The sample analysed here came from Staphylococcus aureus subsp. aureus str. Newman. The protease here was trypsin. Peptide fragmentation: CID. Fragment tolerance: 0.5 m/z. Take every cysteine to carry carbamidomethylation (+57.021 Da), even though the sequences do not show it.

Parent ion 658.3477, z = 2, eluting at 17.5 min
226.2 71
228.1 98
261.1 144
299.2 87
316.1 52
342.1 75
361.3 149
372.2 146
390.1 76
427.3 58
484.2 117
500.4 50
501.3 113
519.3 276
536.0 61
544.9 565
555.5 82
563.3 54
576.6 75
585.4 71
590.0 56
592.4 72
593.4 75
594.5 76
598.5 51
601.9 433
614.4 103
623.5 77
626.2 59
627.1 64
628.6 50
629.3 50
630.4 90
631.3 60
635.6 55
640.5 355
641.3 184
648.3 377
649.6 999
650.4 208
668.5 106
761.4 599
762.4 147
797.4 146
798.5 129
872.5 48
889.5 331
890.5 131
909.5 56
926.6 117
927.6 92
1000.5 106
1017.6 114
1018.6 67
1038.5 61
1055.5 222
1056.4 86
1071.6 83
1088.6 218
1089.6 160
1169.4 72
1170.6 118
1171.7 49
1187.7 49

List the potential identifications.
LNAQKLEEENK - 99%

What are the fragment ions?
[(649.6, "p-H2O++"), (761.4, "y6"), (544.9, "y9++"), (601.9, "y10++"), (648.3, "y5"), (889.5, "y7"), (519.3, "y4"), (1055.5, "b9"), (1088.6, "y9"), (1089.6, "y9 isotope"), (762.4, "y6 isotope"), (797.4, "b7"), (372.2, "y3-H2O or y6-H2O++"), (261.1, "y2"), (890.5, "y7 isotope"), (926.6, "b8"), (1017.6, "y8"), (501.3, "y4-H2O"), (1000.5, "y8-NH3"), (668.5, "b6"), (228.1, "b2"), (630.4, "y5-H2O"), (299.2, "b3"), (1056.4, "b9 isotope"), (1071.6, "y9-NH3"), (390.1, "y3"), (1018.6, "y8 isotope"), (1038.5, "b9-NH3"), (427.3, "b4"), (909.5, "b8-NH3"), (872.5, "y7-NH3")]

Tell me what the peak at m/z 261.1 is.
It is y2 at m/z 261.1: the last 2 residues (NK), charge 1+.

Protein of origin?
ATP synthase subunit b (atpF, A6QIV1), residues 66 to 76.